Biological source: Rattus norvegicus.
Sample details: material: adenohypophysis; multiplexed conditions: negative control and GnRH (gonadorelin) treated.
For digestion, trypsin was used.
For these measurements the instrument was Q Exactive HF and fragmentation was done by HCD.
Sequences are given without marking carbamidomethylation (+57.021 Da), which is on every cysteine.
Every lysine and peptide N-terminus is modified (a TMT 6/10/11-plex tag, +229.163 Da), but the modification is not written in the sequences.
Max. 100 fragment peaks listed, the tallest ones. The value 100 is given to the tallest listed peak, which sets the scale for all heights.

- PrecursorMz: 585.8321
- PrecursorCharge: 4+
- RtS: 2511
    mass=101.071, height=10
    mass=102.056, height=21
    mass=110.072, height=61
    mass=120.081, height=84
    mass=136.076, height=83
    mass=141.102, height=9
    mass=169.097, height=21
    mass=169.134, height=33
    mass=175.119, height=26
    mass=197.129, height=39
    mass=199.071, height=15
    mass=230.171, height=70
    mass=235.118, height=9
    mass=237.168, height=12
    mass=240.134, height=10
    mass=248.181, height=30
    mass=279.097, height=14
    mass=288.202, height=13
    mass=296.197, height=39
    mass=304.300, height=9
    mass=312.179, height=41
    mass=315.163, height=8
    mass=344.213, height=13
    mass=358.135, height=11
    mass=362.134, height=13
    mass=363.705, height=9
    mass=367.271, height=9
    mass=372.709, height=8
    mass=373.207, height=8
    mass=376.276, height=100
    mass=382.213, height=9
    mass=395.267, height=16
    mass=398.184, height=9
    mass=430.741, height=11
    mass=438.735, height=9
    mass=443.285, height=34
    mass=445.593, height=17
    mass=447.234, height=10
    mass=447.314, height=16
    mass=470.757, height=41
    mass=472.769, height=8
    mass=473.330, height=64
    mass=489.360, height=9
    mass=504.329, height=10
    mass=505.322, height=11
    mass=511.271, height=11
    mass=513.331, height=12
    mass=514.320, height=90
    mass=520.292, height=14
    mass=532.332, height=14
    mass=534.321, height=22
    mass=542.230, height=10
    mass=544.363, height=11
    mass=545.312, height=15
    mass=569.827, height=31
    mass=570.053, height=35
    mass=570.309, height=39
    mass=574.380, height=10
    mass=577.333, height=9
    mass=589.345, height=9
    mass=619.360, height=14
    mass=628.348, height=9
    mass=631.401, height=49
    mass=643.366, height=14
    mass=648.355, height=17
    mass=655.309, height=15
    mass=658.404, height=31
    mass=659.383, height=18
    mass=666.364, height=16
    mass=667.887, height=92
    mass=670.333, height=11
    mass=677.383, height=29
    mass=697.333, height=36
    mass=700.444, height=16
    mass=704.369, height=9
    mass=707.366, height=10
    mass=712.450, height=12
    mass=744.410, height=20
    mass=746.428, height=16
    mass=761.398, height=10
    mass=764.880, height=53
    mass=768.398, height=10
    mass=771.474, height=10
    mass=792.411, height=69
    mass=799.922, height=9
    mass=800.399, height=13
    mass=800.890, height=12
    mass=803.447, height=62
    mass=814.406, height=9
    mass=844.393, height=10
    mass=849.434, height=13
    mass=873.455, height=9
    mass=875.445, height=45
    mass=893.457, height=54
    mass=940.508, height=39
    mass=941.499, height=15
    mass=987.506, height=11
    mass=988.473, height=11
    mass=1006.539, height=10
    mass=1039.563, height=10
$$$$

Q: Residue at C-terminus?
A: K, that is, lysine.

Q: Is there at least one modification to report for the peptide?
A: Yes, it has deamidation on N14.

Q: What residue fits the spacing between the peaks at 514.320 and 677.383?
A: Taking the difference yields 163.063, in agreement with tyrosine (Y), residue mass 163.063.

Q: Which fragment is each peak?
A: 376.276: y1; 667.887: y11(2+); 514.320: b3; 136.076: immonium Y; 230.171: cleaved tag; 792.411: b5; 803.447: y6; 110.072: immonium H; 893.457: b6; 631.401: y4; 875.445: b6-18; 470.757: y7(2+); 940.508: y7; 296.197: internal PVV; 197.129: internal PV; 443.285: b2; 169.134: internal PV-28; 569.827: y9(2+); 677.383: b4; 445.593: y11(3+); 666.364: y17(3+); 395.267: internal PVVV; 746.428: y5; 279.097: internal YD; 619.360: y10(2+); 520.292: y8(2+); 344.213: b1; 1006.539: b7; 574.380: y3; 589.345: internal PVVVHG

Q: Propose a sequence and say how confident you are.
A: {"NVAYDTLPVVVHGN[Deamidated]GPTK": "very likely", "NVAYDTLPVVVHGN[Deamidated]GTPK": "long shot"}
These differ by one swap of neighbours.

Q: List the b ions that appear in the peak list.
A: b1, b2, b3, b4, b5, b6 and b7.